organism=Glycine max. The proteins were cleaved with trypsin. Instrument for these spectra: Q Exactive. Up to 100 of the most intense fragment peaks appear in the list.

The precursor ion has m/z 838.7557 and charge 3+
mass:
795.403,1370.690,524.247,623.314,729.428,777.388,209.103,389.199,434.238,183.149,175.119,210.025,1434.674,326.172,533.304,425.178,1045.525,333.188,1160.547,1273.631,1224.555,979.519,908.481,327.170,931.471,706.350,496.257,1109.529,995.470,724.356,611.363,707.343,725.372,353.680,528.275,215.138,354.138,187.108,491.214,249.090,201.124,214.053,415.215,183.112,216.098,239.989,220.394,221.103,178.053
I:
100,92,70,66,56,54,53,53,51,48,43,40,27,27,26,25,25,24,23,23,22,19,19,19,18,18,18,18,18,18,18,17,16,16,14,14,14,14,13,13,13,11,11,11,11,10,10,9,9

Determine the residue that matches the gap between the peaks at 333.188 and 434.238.
The residue mass of threonine (T) is 101.048, which matches the gap of 101.050.

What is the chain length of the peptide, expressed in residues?
Residues: 24.

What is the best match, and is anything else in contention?
AHTDVVTAIATPIDNSDM[Oxidation]IVTASR
Confidence: 0.99

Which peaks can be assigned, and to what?
| m/z | ion |
|---|---|
| 175.12 | y1 |
| 333.19 | y3 |
| 434.24 | y4 |
| 533.30 | y5 |
| 995.47 | y9 |
| 1109.53 | y10 |
| 1224.56 | y11 |
| 1434.67 | y13 |
| 209.10 | b2 |
| 425.18 | b4 |
| 524.25 | b5 |
| 623.31 | b6 |
| 724.36 | b7 |
| 795.40 | b8 |
| 908.48 | b9 |
| 979.52 | b10 |
| 729.43 | y7-CH4SO |
| 1045.53 | y10-CH4SO |
| 1160.55 | y11-CH4SO |
| 1273.63 | y12-CH4SO |
| 1370.69 | y13-CH4SO |
| 706.35 | b7-H2O |
| 353.68 | b7-H2O(2+) |
| 777.39 | b8-H2O |
| 389.20 | b8-H2O(2+) |
| 183.11 | internal VT-H2O |
| 201.12 | internal VT |
| 326.17 | internal PID |
| 354.14 | internal HTD |

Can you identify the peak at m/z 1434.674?
The peak at m/z 1434.674 belongs to y13, i.e. the last 13 residues (PIDNSDMIVTASR), charge 1+.

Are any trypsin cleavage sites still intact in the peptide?
Zero.

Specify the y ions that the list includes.
y1, y3, y4, y5, y9, y10, y11 and y13.